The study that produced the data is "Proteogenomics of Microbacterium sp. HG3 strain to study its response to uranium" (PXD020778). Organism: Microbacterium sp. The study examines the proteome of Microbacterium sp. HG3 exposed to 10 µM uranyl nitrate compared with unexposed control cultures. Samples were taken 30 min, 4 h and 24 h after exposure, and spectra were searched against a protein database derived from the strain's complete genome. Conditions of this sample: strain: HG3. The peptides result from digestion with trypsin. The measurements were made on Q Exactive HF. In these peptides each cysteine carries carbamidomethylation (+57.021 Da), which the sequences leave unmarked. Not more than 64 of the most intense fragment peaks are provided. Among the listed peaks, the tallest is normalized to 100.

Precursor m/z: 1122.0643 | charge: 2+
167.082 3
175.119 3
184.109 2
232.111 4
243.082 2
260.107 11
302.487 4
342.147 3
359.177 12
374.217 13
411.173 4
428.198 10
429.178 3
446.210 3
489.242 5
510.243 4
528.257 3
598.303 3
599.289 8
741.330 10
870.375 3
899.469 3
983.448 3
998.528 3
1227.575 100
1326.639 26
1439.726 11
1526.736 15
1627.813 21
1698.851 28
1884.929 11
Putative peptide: QMVSVATSLVPFLEHDDAQR
Confidence in the match: 0.99
Other candidates: none close
PTMs: none; Molecular formula: C97H155N27O32S; Error: +3.9 ppm; Matched intensity: 95%; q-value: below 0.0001
Fragment matches:
167.082 3 n/a
175.119 3 y1
184.109 2 n/a
232.111 4 a2
243.082 2 b2-NH3
260.107 11 b2
302.487 4 n/a
342.147 3 b3-NH3
359.177 12 b3
374.217 13 y3
411.173 4 n/a
428.198 10 b4-H2O
429.178 3 b4-NH3
446.210 3 b4
489.242 5 y4
510.243 4 n/a
528.257 3 b5-NH3
598.303 3 b6-H2O
599.289 8 b6-NH3
741.330 10 y6
870.375 3 y7
899.469 3 y16²⁺
983.448 3 y8
998.528 3 b10-H2O
1227.575 100 y10
1326.639 26 y11
1439.726 11 y12
1526.736 15 y13
1627.813 21 y14
1698.851 28 y15
1884.929 11 y17